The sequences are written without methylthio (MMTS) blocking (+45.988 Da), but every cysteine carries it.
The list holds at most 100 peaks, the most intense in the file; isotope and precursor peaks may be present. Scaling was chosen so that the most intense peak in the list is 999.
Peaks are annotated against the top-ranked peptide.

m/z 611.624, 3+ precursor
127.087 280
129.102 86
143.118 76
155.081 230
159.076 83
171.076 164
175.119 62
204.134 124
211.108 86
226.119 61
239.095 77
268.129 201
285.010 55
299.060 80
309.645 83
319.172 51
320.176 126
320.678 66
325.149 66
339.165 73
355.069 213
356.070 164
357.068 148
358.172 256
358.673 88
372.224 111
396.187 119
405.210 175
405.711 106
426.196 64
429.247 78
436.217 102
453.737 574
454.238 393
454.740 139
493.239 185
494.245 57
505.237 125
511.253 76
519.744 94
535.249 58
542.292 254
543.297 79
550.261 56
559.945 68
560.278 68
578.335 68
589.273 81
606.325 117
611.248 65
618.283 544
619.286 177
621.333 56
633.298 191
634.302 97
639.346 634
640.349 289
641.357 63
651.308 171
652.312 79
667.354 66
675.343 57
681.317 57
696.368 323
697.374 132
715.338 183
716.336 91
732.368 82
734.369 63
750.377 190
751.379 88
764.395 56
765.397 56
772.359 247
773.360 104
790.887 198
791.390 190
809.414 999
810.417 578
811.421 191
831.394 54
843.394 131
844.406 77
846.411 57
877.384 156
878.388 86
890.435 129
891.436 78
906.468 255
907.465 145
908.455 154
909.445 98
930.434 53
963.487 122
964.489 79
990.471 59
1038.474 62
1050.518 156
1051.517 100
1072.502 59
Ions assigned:
175.119 y1
319.172 y3
505.237 y5
618.283 y6
309.645 y6++
715.338 y7
358.172 y7++
772.359 y8
843.394 y9
155.081 b2
268.129 b3
325.149 b4
877.384 b10
990.471 b11
127.087 a2
226.119 internal AGP
339.165 internal AGPP(ox)
358.673 y7++ isotope
619.286 y6 isotope
716.336 y7 isotope
773.360 y8 isotope
878.388 b10 isotope
Rank 1: GPP(ox)GPM(ox)GPPGLAGPP(ox)GESGR, 0.40 or GPP(ox)GP(ox)MGPPGLAGPP(ox)GESGR, 0.15 or GPP(ox)GPMGPP(ox)GLAGPP(ox)GESGR, 0.05
Measured neutral mass: 1831.850 Da

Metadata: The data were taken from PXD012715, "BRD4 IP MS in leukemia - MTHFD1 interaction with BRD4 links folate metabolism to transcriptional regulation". Sampled organism(s): Homo sapiens. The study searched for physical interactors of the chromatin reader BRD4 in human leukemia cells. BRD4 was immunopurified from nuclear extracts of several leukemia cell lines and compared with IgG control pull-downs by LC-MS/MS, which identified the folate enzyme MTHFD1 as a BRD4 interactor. Sample details: material: nuclear extract of leukemia cells; treatment: IgG control pull-down; extract: BRD4 immunopurification, on-bead digest. Protein digestion was performed with trypsin. The mass spectrometer used was Q Exactive, with HCD as the fragmentation method.